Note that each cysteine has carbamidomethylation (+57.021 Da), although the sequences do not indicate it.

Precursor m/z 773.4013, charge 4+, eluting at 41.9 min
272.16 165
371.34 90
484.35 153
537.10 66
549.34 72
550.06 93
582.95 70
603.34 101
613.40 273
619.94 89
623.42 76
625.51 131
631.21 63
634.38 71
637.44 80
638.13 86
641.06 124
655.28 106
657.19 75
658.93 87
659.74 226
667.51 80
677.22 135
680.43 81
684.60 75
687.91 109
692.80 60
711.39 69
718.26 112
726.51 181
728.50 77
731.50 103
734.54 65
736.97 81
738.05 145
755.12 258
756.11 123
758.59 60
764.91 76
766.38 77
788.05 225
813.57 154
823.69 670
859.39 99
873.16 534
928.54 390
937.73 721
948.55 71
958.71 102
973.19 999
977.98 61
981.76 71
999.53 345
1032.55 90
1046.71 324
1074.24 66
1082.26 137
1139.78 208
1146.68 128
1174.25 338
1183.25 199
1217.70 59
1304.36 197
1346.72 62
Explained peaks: 272.16 = y2, 371.34 = y3, 484.35 = y4, 603.34 = b5, 613.40 = y5, 625.51 = b17³⁺, 667.51 = b12²⁺, 718.26 = b6, 726.51 = y6, 731.50 = b13²⁺, 788.05 = b14²⁺, 813.57 = y7, 823.69 = b15²⁺, 873.16 = b16²⁺, 928.54 = y8, 937.73 = b17²⁺, 973.19 = b18²⁺, 999.53 = y9, 1046.71 = b19²⁺, 1082.26 = b20²⁺, 1139.78 = b21²⁺, 1146.68 = y10, 1174.25 = b22-H2O²⁺, 1183.25 = b22²⁺, 1217.70 = y11, 1304.36 = b24²⁺, 1346.72 = y12
Interpretation: LRDFADSVSGREQLAVEAFADSLELVPR - 99%
Monoisotopic mass: 3089.5782 Da
Error: -0.7 ppm
Share of listed intensity explained: 67%
Neutral mass: 3089.576 Da
Stretches of unproven order: L1-A5, S7-E12, P27-R28

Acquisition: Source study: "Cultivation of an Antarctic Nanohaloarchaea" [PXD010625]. The sample: run type: fraction series; organism: Candidatus Nanohaloarchaeum antarcticus with Halorubrum lacusprofundi (enrichment co-culture); material: cells (whole cell protein extract); extract: SDS-PAGE gel slice, in-gel trypsin digest; fraction: gel slice 52-95 kDa. The proteins had been digested by trypsin. Instrument for these spectra: Orbitrap Fusion Lumos. Fragment tolerance: 0.5 m/z.